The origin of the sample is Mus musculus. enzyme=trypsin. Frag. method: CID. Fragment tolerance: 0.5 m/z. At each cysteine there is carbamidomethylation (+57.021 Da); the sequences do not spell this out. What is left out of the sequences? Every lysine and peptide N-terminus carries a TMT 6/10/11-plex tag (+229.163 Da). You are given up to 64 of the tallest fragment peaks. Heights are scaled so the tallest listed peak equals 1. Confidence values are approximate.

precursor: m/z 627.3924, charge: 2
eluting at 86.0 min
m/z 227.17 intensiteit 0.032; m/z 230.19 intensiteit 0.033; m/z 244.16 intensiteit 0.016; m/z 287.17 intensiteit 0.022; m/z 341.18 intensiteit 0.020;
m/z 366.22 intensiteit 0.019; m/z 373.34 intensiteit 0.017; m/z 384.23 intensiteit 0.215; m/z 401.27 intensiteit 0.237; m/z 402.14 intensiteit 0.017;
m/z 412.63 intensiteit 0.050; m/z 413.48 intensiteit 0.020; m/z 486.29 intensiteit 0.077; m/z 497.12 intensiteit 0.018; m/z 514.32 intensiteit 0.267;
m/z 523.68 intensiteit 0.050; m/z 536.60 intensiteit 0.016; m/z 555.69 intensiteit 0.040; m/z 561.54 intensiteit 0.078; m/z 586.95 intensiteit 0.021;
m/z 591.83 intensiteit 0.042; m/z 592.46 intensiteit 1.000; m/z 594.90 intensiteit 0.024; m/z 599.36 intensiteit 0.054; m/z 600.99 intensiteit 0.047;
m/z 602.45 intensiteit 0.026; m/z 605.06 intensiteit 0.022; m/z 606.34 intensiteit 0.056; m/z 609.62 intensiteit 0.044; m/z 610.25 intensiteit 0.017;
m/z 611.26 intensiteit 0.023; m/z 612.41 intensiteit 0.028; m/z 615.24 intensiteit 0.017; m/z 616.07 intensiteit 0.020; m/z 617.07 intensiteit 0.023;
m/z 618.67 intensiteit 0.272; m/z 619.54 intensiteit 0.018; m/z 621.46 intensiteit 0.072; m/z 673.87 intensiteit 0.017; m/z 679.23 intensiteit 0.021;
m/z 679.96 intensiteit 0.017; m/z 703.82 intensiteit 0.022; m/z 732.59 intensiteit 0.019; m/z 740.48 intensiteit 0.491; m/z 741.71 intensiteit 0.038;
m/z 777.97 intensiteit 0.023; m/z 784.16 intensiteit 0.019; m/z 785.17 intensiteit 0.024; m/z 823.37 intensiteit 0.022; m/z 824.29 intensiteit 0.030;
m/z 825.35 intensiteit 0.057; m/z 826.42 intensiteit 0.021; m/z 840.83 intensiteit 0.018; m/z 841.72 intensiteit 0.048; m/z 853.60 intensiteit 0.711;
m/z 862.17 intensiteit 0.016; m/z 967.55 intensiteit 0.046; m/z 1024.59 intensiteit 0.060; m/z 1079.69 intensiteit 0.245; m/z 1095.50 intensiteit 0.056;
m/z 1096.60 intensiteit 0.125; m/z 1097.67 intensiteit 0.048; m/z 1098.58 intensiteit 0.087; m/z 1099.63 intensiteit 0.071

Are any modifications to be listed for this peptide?
No, none.

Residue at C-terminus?
Arginine, i.e. R.

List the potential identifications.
{"GNIILIPER": "99%"}

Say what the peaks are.
y6: 740.48
y7 +I: 853.60
y8 +N: 967.55
b8: 1079.69
a3: 486.29
b2-NH3 or y3-NH3: 384.23
y3 or b2: 401.27
b3 or y4: 514.32
parent-H2O 2+: 618.67

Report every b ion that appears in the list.
b8.